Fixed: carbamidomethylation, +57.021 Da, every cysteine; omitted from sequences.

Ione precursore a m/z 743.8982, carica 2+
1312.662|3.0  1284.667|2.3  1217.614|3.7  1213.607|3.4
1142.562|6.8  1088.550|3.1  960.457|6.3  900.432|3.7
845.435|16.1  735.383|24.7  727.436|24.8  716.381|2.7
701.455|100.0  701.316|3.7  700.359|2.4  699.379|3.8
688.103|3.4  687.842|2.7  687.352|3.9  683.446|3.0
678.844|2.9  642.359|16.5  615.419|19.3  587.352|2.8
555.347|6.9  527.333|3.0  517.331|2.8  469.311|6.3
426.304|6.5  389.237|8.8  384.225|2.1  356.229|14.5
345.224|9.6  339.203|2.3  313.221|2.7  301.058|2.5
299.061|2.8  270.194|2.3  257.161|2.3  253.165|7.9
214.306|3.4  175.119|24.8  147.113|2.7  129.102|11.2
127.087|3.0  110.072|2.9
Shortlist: {"LREKDEEIEAVR": "almost certain"}
PTMs: none
Formula: C62H107N19O23
Calculated monoisotopic mass: 1485.7787 Da
Error: +2.1 ppm
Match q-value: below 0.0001
Source protein: Paramyosin (DPMN_112278, A0A9D4QQI0)
Taxon: Dreissena polymorpha
Neutral mass: 1485.782 Da
Order not fixed by the main ion series: I8-E9
Peak assignments: 175.119 -> y1; 735.383 -> prec-NH3++; 642.359 -> b5; 845.435 -> y7; 345.224 -> y3; 253.165 -> b2-NH3; 1142.562 -> b9; 960.457 -> y8; 687.352 -> y11++; 699.379 -> y6-NH3; 900.432 -> b7; 1217.614 -> y10; 1213.607 -> b10; 1088.550 -> y9; 1312.662 -> b11; 527.333 -> b4; 678.844 -> y11-NH3++; 587.352 -> y5; 716.381 -> y6; 270.194 -> b2; 257.161 -> y2-NH3

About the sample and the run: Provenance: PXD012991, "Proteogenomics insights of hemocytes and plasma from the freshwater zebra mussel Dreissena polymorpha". The biological material was derived from Dreissena polymorpha. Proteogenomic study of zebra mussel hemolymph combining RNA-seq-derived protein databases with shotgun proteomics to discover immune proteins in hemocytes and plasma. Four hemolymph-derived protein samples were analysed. Digest: trypsin. Spectrometer: Q Exactive.